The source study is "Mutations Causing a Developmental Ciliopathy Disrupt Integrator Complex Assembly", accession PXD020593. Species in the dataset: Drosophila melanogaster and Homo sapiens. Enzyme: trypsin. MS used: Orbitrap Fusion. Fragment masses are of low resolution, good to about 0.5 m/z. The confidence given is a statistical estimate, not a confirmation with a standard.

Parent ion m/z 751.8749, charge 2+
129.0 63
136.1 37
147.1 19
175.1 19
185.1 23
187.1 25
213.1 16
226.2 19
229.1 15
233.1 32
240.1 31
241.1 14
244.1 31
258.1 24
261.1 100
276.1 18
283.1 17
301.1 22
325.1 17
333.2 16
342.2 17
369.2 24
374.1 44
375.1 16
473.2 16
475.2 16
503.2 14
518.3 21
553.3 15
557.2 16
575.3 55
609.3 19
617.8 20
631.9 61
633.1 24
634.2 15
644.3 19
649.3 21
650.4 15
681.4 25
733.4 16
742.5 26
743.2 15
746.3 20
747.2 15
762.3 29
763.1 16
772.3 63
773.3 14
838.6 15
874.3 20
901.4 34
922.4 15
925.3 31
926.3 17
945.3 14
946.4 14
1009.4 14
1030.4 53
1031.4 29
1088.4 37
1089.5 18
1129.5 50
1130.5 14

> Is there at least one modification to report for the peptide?
Negative.

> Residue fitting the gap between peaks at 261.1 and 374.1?
Delta = 113.0; match: leucine or isoleucine (L/I) (residue mass 113.1).

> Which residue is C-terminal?
Residue: lysine (K).

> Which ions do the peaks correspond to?
- y1, 147.1
- y2, 276.1
- y3, 333.2
- y5, 475.2
- y8, 772.3
- y9, 901.4
- y10, 1030.4
- y11, 1129.5
- b2, 261.1
- b3, 374.1
- b4, 473.2
- y1-18, 129.0
- y2-18, 258.1
- y6-17, 557.2
- a2, 233.1
- b3 13C, 375.1
- y8 13C, 773.3
- y10 13C, 1031.4
- y11 13C, 1130.5

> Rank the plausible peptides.
MEIVEEPTVAAGEK [99%]

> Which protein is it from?
Probable ATP-dependent RNA helicase DDX46 (CG6227, C5I7F1, Drosophila melanogaster), residues 331 to 344 (other genes whose proteins hold it: 1).

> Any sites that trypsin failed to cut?
Missed cleavages: none.

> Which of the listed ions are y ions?
y1, y2, y3, y5, y8, y9, y10 and y11.

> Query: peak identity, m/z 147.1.
m/z 147.1, ion y1, the last residue (K), charge 1+.